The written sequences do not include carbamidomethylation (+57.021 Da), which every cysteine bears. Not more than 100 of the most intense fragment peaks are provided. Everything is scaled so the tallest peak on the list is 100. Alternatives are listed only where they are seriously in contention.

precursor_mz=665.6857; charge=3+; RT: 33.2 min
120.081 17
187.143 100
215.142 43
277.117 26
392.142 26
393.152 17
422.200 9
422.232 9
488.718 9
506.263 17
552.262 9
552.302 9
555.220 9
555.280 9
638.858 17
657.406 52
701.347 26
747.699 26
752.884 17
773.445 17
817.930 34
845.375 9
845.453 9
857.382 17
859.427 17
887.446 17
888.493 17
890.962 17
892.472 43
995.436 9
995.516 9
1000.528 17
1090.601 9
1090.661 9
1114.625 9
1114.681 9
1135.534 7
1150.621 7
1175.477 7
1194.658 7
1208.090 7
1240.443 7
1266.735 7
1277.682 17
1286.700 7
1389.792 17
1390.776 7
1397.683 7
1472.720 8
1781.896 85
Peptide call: TLFEDIYLLDDPVASKR
Posterior probability: 90%
Modified residues: none | Formula: C91H143N21O29 | Calculated mass: 1994.0361 Da | Mass error: -0.4 ppm | Matched intensity: 37% | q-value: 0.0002 | Precursor neutral mass: 1994.035 Da
Annotated peaks: immonium F = 120.08; a2 = 187.14; b2 = 215.14; y11^2 = 638.86; y6 = 657.41; b6-H2O = 701.35; y8 = 887.45; y15^2 = 890.96; b8 = 995.52; y9 = 1000.53; b9-H2O = 1090.60; y12 = 1389.79

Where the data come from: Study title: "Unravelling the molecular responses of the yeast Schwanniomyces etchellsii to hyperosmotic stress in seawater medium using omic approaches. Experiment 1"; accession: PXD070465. Experimental condition: organism: Schwanniomyces etchellsii; strain: CECT 11406; material: yeast cells. Digest: trypsin. The mass spectrometer was TripleTOF 6600+.